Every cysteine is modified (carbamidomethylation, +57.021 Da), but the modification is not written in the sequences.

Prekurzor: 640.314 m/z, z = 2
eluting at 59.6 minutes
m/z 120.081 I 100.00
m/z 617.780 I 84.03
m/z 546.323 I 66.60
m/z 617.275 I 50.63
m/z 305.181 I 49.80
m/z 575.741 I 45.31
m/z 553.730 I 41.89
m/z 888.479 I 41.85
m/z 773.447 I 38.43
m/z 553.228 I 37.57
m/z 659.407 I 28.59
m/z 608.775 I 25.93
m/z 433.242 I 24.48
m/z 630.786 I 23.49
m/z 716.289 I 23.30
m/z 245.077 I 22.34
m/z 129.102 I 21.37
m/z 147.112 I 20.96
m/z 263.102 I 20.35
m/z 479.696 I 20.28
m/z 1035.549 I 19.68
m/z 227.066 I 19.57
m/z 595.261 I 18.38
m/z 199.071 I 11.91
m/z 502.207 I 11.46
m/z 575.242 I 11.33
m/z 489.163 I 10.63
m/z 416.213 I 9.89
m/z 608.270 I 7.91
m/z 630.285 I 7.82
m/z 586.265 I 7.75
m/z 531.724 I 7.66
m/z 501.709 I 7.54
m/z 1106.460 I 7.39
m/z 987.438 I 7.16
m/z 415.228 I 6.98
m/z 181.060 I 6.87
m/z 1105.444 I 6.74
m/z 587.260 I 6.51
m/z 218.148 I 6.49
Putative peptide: EDFDNLLQSAK (99%)
Mods: none; Chemical formula: C55H86N14O21; Theoretical neutral mass: 1278.6092 Da; Bond coverage: 9 of 10; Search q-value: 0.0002; Observed mass: 1278.613 Da; Order taken from the database: E1-D2
Peaks accounted for:
120.081	imm. F
129.102	y1-18
147.112	y1
218.148	y2
227.066	b2-18
245.077	b2
263.102	int(DF)
305.181	y3
415.228	y4-18
416.213	y4-17
433.242	y4
489.163	b4-18
546.323	y5
659.407	y6
716.289	b6-18
773.447	y7
888.479	y8
1035.549	y9

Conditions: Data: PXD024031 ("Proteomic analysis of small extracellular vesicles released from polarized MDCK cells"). The sample under study is from Canis lupus familiaris. The proteins had been digested by trypsin. MS instrument: Q Exactive.